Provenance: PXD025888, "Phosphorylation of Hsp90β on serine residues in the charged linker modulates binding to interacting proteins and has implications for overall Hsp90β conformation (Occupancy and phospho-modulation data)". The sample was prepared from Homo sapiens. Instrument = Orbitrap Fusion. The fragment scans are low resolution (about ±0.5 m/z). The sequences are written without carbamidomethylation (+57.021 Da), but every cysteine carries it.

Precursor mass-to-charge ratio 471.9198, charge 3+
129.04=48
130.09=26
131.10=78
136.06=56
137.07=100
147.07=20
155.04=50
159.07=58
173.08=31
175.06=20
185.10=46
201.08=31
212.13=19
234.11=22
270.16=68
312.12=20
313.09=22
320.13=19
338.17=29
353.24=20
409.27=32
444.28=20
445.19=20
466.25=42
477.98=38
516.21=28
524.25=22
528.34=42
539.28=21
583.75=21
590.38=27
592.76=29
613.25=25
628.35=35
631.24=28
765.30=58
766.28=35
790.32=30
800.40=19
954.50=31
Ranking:
  ASAETPR(+10)PQPVDK(+8) | 0.99
PTMs: a heavy SILAC label on R7 and a heavy SILAC label on K13
Molecular formula: C47[13C]12H98N12[15N]6O21
Calculated monoisotopic mass: 1412.7379 Da
Error: -0.2 ppm
Share of listed intensity explained: 52%
Backbone bonds with an ion: 8 of 12
Protein: RING finger protein 214 (RNF214, Q8ND24)
Position in protein: 542-554
Species: Homo sapiens
Peak assignments:
- 137.07: y1-H2O
- 131.10: a2
- 270.16: y2
- 159.07: b2
- 155.04: y1
- 185.10: y3²⁺
- 466.25: y4
- 528.34: y9²⁺
- 477.98: y8²⁺
- 628.35: y11²⁺
- 954.50: y8
- 592.76: y10²⁺
- 234.11: y4²⁺
- 539.28: b6-H2O
- 583.75: y10-H2O²⁺
- 353.24: b7-H2O²⁺
- 212.13: b3-H2O